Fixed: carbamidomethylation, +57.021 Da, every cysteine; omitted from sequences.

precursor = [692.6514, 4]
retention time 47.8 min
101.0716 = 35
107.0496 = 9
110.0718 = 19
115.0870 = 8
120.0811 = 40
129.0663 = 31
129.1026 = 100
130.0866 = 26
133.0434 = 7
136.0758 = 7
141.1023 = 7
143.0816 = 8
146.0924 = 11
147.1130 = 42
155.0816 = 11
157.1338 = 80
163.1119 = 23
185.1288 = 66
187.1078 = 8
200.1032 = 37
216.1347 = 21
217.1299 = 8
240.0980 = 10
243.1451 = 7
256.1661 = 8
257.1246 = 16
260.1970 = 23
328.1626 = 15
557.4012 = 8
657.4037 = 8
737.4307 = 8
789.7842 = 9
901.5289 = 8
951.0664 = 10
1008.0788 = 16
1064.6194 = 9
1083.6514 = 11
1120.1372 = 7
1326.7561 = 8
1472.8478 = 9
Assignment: LAAGAQQIDVSKLFLEPSRADIALLK 0.90
Formula: C125H211N33O37; Calculated mass: 2766.5644 Da; Mass error: +4.4 ppm; Matched intensity: 79%; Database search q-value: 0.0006; Species: Equus caballus; Neutral mass: 2766.576 Da
Interpreted peaks: 101.0716 imm Q, 115.0870 internal AA-CO, 120.0811 imm F, 129.0663 internal AG, 129.1026 y1-H2O, 130.0866 y1-NH3, 143.0816 internal AA, 147.1130 y1, 157.1338 a2, 185.1288 b2, 187.1078 internal VS, 200.1032 internal AQ, 216.1347 internal SK, 256.1661 b3, 257.1246 internal QQ, 260.1970 y2, 328.1626 internal AQQ, 557.4012 y5, 1008.0788 y18++, 1064.6194 y19++, 1083.6514 y10, 1120.1372 y20-NH3++, 1472.8478 y13

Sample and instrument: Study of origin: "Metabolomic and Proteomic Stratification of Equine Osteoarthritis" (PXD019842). The sample was obtained from Equus caballus. Conditions of this sample: material: synovial fluid; extract: native (no depletion). The proteins underwent trypsin digestion. Which instrument? Q Exactive.